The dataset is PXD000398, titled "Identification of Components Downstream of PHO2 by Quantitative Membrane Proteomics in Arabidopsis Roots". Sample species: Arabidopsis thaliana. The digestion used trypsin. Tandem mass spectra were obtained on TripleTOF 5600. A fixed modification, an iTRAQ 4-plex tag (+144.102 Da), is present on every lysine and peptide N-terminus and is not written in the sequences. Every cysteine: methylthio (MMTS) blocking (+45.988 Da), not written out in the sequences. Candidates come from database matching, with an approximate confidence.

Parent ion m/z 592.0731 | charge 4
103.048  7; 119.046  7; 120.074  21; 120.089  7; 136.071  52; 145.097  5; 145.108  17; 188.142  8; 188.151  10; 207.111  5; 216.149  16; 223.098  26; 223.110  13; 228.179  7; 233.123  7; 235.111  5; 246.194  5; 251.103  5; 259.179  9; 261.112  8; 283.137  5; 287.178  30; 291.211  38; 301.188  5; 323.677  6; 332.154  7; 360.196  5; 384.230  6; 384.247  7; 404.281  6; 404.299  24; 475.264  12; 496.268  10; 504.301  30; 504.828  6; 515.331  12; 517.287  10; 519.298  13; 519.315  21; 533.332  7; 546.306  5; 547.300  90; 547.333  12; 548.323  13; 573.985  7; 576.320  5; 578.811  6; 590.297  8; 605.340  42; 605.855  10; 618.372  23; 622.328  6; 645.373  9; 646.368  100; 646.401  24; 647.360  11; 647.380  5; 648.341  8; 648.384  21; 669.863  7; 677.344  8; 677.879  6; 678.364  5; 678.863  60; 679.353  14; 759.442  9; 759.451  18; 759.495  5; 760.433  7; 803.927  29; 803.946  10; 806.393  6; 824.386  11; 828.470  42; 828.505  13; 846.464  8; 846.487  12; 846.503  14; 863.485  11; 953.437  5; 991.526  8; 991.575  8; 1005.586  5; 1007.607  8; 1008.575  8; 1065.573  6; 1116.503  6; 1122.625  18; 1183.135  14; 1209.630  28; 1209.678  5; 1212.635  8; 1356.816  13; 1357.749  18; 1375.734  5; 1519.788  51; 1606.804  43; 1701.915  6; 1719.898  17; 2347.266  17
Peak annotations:
y1: 291.211
y2: 404.299
y3: 533.332
y6: 1007.607
y6 2+: 504.301
y7: 1122.625
y8: 1209.678
y8 2+: 605.340
y9 2+: 678.863
y10: 1519.788
y11: 1606.804
y11 2+: 803.927
y12: 1719.898
y14 2+: 991.526
y14 4+: 496.268
b1: 216.149
b2: 287.178
b3: 384.230
b4: 547.300
b5: 646.368
b6: 759.451
b7: 846.487
y3-H2O: 515.331
y9-H2O 2+: 669.863
y12-H2O: 1701.915
b7-H2O: 828.470
a1: 188.151
a5: 618.372
precursor 2+: 1183.135
internal-SY: 251.103
internal-DSK: 475.264
cleaved tag: 145.108
Putative IDs:
1. AAPYVLSYFSDSKDELK [secure, 99%]
Mods: only the fixed ones | Molecular formula: C101[13C]9H169N22[15N]3O32 | Intensity explained: 54% | Bonds covered: 14 of 16 | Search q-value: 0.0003 | Protein: Mitochondrial import receptor subunit TOM6 homolog (TOM6, Q9XIA7) | Measured neutral mass: 2364.263 Da | Order taken from the database: S12-D14